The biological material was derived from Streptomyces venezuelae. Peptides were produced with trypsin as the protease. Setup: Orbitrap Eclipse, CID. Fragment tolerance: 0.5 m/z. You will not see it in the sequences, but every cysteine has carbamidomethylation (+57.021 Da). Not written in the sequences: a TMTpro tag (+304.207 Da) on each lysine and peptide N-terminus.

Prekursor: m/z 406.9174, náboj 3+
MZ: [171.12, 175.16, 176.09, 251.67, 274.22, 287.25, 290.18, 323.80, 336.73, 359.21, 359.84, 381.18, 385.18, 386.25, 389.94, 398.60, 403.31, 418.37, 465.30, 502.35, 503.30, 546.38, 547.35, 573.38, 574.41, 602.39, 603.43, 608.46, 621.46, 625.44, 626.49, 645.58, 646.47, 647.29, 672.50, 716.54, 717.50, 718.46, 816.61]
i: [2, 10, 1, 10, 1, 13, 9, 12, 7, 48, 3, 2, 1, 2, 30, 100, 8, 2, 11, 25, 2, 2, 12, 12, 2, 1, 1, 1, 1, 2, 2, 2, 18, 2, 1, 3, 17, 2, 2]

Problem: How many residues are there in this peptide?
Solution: The peptide has 8 residues.

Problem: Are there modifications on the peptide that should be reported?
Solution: No modification to report.

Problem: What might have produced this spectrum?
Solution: LEVAVLDR
Est. probability: 0.99

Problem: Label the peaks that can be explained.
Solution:
ion	m/z
y1	175.16
y4²⁺	251.67
y5²⁺	287.25
y2	290.18
b3²⁺	323.80
y6²⁺	336.73
b4²⁺	359.21
y3	403.31
b6²⁺	465.30
y4	502.35
y4+i	503.30
b2	547.35
y5	573.38
y5+i	574.41
b3	646.47
b3+i	647.29
b4	717.50
b4+i	718.46